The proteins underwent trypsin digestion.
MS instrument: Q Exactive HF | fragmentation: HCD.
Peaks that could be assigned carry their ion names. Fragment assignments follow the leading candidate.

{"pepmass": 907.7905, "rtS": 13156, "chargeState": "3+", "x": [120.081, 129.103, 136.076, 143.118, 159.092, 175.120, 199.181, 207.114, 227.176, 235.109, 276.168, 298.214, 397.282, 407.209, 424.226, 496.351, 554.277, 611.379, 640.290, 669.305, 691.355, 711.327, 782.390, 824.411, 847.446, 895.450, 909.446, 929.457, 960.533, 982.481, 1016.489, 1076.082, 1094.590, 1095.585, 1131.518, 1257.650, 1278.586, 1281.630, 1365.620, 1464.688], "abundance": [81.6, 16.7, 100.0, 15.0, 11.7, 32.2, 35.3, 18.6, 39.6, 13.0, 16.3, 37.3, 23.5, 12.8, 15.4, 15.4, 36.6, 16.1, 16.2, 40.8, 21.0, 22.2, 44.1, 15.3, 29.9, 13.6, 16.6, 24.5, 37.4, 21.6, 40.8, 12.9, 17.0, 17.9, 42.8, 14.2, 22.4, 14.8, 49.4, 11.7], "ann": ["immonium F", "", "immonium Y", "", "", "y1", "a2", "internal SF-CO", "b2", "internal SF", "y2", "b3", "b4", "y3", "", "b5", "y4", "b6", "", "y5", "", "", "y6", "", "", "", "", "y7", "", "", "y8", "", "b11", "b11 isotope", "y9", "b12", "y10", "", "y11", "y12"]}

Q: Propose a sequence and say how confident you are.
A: ILAVVDPNNTGYVSFDSFLDFMTR (firm, 99%)

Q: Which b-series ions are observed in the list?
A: b2, b3, b4, b5, b6, b11 and b12.

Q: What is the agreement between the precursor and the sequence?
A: Calculation gives m/z 907.7791, hence an error of +12.5 ppm.

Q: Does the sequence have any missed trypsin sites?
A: Missed cleavages: none.

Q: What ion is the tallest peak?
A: The peak at m/z 136.076 comes from immonium Y, that is, the immonium ion of tyrosine.